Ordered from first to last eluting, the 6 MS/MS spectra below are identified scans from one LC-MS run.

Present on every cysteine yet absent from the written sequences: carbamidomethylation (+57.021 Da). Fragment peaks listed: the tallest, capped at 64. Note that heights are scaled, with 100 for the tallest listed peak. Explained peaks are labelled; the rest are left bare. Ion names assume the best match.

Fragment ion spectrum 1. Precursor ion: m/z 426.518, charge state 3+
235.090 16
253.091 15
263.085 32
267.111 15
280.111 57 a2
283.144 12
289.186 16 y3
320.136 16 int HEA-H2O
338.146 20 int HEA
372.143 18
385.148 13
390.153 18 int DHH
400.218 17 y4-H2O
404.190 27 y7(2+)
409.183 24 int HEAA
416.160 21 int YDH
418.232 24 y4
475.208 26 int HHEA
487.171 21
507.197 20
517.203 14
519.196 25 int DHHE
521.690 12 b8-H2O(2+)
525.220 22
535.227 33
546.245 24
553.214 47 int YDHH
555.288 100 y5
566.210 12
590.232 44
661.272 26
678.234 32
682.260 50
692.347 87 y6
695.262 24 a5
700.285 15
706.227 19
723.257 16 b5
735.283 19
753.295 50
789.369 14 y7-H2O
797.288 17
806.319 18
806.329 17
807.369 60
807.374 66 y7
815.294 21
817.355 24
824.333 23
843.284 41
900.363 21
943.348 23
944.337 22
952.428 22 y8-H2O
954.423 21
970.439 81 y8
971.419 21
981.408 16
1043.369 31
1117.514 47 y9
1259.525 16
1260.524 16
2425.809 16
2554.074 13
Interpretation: CFYDHHEAAK (confidence 99%)
Mods: only the fixed ones; Monoisotopic mass: 1276.5295 Da; Backbone bonds with an ion: 7 of 9; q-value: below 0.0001; Observed mass: 1276.532 Da

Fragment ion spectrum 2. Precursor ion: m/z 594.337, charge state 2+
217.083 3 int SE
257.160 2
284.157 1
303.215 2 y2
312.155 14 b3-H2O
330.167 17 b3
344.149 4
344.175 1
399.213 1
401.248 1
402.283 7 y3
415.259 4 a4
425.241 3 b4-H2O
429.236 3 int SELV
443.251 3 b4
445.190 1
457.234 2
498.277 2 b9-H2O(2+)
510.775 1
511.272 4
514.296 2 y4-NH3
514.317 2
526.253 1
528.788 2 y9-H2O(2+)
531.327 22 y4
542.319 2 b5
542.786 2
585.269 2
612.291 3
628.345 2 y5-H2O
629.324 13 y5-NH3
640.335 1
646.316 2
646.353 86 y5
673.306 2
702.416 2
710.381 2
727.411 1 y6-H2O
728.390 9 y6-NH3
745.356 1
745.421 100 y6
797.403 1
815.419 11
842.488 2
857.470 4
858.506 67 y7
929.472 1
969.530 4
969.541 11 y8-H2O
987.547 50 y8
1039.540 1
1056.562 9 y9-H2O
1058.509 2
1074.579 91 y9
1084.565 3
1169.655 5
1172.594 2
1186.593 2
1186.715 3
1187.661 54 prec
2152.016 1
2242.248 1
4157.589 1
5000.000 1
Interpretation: ISELVDEVKR (confidence 99%)
Mods: none; Monoisotopic mass: 1186.6558 Da; Backbone bonds with an ion: 8 of 9; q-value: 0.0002; Observed mass: 1186.659 Da

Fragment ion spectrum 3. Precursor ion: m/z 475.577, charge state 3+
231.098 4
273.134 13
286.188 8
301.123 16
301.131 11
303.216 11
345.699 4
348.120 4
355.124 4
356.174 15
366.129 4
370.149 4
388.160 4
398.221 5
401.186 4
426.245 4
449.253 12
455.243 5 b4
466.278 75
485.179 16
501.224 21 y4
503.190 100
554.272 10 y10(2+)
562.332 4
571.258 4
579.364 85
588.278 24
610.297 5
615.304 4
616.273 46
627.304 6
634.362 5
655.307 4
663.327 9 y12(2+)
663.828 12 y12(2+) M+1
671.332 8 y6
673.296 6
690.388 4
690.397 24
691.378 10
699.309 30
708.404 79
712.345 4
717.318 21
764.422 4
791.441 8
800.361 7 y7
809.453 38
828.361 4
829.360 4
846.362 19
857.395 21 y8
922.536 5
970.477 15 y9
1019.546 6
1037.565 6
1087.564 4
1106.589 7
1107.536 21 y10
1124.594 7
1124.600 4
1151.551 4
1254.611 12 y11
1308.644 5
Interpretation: VAFHLGEGICGHK (confidence 90%)
Mods: only the fixed ones; Monoisotopic mass: 1423.7031 Da; Backbone bonds with an ion: 8 of 12; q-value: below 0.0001; Observed mass: 1423.709 Da

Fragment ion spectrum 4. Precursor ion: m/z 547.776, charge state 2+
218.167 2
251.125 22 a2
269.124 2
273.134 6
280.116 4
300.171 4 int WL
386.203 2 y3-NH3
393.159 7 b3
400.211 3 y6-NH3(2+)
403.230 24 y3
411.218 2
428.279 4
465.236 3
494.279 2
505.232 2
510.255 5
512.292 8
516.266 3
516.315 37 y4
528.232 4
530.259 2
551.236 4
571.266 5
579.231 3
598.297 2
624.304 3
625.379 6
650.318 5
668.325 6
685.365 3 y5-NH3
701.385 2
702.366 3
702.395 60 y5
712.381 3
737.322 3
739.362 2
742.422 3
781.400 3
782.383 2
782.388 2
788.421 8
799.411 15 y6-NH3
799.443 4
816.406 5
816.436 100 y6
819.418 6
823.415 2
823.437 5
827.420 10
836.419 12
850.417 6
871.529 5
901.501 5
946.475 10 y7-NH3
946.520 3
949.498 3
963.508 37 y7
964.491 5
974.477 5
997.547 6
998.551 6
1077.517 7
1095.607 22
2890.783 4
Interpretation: MFNWLVER (confidence 99%)
Mods: none; Monoisotopic mass: 1093.5379 Da; Backbone bonds with an ion: 5 of 7; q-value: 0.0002; Observed mass: 1093.537 Da

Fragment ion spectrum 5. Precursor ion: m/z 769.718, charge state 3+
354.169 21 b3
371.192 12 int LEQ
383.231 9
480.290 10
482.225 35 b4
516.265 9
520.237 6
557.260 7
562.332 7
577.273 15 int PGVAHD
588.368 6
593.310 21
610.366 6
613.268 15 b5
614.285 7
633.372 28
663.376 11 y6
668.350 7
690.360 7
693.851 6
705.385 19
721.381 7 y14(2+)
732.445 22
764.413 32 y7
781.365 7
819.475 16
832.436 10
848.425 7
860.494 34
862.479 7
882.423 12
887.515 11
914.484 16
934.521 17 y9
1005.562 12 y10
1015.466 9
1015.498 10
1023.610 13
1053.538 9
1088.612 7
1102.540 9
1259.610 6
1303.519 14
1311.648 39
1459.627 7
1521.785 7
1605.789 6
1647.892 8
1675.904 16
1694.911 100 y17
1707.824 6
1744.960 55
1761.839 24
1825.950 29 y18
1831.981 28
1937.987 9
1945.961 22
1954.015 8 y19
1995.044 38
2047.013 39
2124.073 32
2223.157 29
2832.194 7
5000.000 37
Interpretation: [Gln->pyro-Glu]-QLEQMPGVAHDLAAVTSNTLTK (confidence 90%)
Mods: cyclisation to pyroglutamate on the N-terminus; Monoisotopic mass: 2306.1576 Da; Backbone bonds with an ion: 8 of 21; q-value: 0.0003; Protein: Uncharacterized protein (XAT740_LOCUS33935, A0A815KL79); Observed mass: 2306.132 Da

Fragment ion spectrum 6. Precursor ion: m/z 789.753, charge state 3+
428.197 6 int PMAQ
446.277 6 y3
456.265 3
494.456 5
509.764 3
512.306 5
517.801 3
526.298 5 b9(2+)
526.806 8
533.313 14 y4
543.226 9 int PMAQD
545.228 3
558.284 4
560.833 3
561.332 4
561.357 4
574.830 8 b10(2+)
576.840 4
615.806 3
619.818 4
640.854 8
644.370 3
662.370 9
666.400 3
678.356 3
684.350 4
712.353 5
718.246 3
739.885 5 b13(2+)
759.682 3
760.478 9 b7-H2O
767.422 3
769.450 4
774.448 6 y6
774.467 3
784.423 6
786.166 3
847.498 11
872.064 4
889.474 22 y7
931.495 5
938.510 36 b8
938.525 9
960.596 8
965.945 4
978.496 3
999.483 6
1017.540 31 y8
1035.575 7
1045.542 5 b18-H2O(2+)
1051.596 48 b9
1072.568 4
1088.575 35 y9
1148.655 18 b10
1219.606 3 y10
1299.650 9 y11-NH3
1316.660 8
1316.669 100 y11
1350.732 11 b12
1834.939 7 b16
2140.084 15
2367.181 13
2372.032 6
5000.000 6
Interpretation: LLLTHSLCLPMAQDLQSWIK (confidence 90%)
Mods: only the fixed ones; Monoisotopic mass: 2366.2490 Da; Backbone bonds with an ion: 9 of 19; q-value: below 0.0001; Observed mass: 2366.237 Da

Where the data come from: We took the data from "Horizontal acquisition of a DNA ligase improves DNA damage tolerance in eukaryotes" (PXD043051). Origin (species): Adineta vaga. Protease: trypsin. Mass spectrometer: timsTOF Pro.